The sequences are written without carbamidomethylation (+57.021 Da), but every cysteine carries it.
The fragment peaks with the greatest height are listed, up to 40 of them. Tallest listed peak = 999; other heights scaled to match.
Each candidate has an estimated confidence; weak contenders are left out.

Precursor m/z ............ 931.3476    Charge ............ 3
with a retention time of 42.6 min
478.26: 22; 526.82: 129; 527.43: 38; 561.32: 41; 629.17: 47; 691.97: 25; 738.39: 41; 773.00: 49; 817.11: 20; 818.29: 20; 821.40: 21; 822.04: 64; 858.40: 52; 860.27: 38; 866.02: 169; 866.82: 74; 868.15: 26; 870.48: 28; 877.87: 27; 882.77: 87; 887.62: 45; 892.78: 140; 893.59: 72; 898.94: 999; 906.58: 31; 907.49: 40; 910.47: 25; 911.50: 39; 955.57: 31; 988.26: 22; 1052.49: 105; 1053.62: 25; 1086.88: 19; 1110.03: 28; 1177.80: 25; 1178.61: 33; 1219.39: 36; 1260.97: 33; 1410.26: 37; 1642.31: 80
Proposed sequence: NRS[Phospho]PS[Phospho]DSDM[Oxidation]EDYS[Phospho]PPPSLSEVAR
Confidence: tentative, 60%
Competing matches: NRS[Phospho]PSDS[Phospho]DM[Oxidation]EDYS[Phospho]PPPSLSEVAR (doubtful, 20%); something else (doubtful, 20%)
These differ only in where the modification sits.
Neutral mass: 2791.021 Da
Peak annotations (first sequence): y9^2 (478.26) | y10^2 (526.82) | y12^2 (691.97) | b12-H3PO4^2 (738.39) | b6 (817.11) | b13-H3PO4^2 (822.04) | y8 (858.40) | p-H3PO4^3 (898.94) | y9 (955.57) | y17^2 (988.26) | y10 (1052.49) | y10+i (1053.62) | y20^2 (1177.80) | y11 (1219.39) | b11 (1410.26) | b13-H3PO4 (1642.31)

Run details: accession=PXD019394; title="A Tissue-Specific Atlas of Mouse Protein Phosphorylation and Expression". Source species: Mus musculus. The sample: run type: fraction series; material: testis; extract: phosphopeptides, SCX-IMAC enrichment; fraction: 2. The digesting enzyme was trypsin. Spectra were acquired by CID fragmentation; the instrument was LTQ Orbitrap. MS2 resolution: low (0.5 m/z tolerance).